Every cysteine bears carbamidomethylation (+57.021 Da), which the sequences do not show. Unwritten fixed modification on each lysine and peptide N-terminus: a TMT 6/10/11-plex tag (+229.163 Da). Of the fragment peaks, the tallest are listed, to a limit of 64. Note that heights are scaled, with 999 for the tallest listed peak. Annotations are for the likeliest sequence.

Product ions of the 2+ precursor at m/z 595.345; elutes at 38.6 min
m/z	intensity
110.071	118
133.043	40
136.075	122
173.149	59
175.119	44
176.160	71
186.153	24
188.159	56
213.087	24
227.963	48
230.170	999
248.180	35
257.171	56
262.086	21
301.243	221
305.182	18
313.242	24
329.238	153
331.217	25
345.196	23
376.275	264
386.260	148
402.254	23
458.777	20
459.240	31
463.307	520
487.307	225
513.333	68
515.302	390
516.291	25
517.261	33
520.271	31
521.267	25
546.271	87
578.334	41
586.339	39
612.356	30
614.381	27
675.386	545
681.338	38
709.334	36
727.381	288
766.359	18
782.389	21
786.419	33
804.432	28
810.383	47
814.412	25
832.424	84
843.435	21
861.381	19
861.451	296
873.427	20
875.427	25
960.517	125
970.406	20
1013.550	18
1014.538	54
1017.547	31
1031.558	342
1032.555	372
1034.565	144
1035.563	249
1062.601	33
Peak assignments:
376.275 → y1 +K
463.307 → y2 +S
578.334 → y3 +D
675.386 → y4 +P
804.432 → y5 +E
861.451 → y6 +G
329.238 → b1 +V
386.260 → b2 +G
515.302 → b3 +E
612.356 → b4 +P
727.381 → b5 +D
814.412 → b6 +S
786.419 → y5-H2O
843.435 → y6-H2O
301.243 → a1
487.307 → a3
586.339 → prec-H2O++
213.087 → int. PD
230.170 → whole tag
Possible identities:
#1 VGEPDSK, secure
Modified residues: only the fixed ones
Formula: C46[13C]8H90N10[15N]2O17
Backbone bonds with an ion: 6 of 6
Residues whose order the peaks leave open: none

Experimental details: Sample species: Drosophila melanogaster. Experimental condition: material: embryos; time: 18-24 h after egg laying; extract: anti-HA immunoprecipitation; mixed conditions: BRWD3-HA IP and Oregon-R control IP, 3 replicates each. The enzyme used for digestion was trypsin. Data were collected with HCD fragmentation on Orbitrap Fusion.